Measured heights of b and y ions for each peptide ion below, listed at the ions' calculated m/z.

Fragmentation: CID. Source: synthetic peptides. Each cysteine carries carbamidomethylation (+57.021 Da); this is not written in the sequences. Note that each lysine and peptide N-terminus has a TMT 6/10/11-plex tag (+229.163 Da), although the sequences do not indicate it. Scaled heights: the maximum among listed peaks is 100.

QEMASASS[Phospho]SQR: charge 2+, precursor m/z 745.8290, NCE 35
303.178 6 y2
358.229 11 b1
390.210 42 y3
437.177 2 y8++
487.271 29 b2
557.208 14 y4
618.312 20 b3
644.240 19 y5
689.349 100 b4
715.277 64 y6
776.381 14 b5
802.309 13 y7
847.418 24 b6
873.346 12 y8
934.450 13 b7
1004.387 24 y9
1133.429 4 y10
1188.481 2 b9
1316.539 10 b10

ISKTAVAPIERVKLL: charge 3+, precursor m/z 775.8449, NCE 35
343.254 19 b1
394.276 6 b3++
429.310 44 y5++
430.286 25 b2
444.800 19 b4++
480.318 59 b5++
529.852 59 b6++
550.374 3 y7++
565.371 53 b7++
598.900 34 y8++
602.444 16 y3
613.897 9 b8++
634.419 25 y9++
670.439 12 b9++
683.953 12 y10++
701.512 31 y4
719.471 47 y11++
734.961 12 b10++
787.544 9 b3
813.011 22 b11++
857.613 16 y5
862.545 6 b12++
888.592 6 b4
948.624 16 y13++
959.629 12 b5
986.656 6 y6
992.140 100 y14++
1041.174 6 b13++
1058.697 22 b6
1099.740 6 y7
1129.734 25 b7
1196.793 41 y8
1267.830 19 y9
1366.898 6 y10
1437.935 6 y11
1468.914 9 b10
1538.983 3 y12